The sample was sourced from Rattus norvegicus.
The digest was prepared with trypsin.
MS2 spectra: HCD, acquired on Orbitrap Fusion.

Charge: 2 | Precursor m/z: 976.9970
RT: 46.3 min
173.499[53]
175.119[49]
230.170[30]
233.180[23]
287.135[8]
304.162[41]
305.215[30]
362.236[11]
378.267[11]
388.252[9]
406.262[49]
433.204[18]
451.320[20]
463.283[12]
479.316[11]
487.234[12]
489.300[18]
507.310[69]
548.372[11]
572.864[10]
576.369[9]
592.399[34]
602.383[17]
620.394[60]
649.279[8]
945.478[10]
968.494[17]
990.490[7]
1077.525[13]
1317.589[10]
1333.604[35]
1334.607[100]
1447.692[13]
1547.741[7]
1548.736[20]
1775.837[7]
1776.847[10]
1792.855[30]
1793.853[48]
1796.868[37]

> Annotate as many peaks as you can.
175.119 y1 | 287.135 y2-17 | 304.162 y2 | 305.215 whole tag | 378.267 a1 | 406.262 b1 | 433.204 y3 | 479.316 a2 | 489.300 b2-18 | 507.310 b2 | 592.399 a3 | 602.383 b3-18 | 620.394 b3 | 649.279 y5 | 968.494 parent-17(2+) | 1333.604 y12 | 1547.741 y14

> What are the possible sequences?
[+304.2071]-TTLPC[+57.0215]SGLGISEEER - 0.99